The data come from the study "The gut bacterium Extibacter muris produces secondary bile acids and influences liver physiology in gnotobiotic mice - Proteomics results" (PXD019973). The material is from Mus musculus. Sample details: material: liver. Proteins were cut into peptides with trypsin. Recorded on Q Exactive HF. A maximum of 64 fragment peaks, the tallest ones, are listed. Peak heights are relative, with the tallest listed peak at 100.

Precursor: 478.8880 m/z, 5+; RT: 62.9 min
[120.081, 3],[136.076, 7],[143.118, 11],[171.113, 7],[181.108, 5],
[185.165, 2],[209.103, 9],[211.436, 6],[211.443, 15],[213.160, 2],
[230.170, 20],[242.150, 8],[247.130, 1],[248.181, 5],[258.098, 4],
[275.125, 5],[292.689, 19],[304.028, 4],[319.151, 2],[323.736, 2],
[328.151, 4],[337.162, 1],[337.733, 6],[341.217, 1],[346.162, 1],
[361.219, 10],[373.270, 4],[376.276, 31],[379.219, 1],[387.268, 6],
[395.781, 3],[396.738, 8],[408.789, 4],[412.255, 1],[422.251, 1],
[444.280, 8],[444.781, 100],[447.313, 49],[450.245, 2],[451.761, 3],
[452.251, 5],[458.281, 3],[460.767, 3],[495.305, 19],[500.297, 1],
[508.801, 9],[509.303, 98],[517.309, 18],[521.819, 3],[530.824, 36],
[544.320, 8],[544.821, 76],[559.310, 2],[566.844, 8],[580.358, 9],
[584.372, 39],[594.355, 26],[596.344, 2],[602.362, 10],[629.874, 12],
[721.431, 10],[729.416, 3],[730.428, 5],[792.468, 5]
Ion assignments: y1 +K(tmt) at 376.276, y2 +A at 447.313, y3 +H at 584.372, y3++ at 292.689, y4 +H at 721.431, y4++ at 361.219, y5 +A at 792.468, y5++ at 396.738, y6++ +Q at 460.767, y7++ +L at 517.309, y8++ +V at 566.844, y9++ +A at 602.362, b2++ +(tmt)-SK(tmt) at 337.733, b3++ +V at 387.268, b4++ +D at 444.781, b5++ +E at 509.303, b6++ +A at 544.821, b7++ +V at 594.355, b8++ +A at 629.874, y6-NH3++ at 452.251, b5-H2O++ at 500.297, int AV-CO at 143.118, int AV at 171.113, int AH-CO at 181.108, int VL-CO at 185.165, int AH at 209.103, int VL at 213.160, int LQ at 242.150, int HH-CO at 247.130, int HH at 275.125, int QAH at 337.162, int VLQ at 341.217, int AHH at 346.162, int AVLQ at 412.255, int LQAH at 450.245, whole tag at 230.170
Assignment: (tmt)-SK(tmt)VDEAVAVLQAHHAK(tmt)
Conf.: high, 99%
Also possible: none in contention
Mods: a TMT 6/10/11-plex tag on the N-terminus, a TMT 6/10/11-plex tag on K2 and a TMT 6/10/11-plex tag on K16; Calculated mass: 2389.4050 Da; Mass error: -0.6 ppm; Explained intensity: 78%; Bonds covered: 14 of 15; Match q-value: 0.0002; Protein match: Polyadenylate-binding protein (Pabpc4, Q6PHQ9); Position in protein: 630-645; Species: Mus musculus; Residues the ladder does not order: S1-K2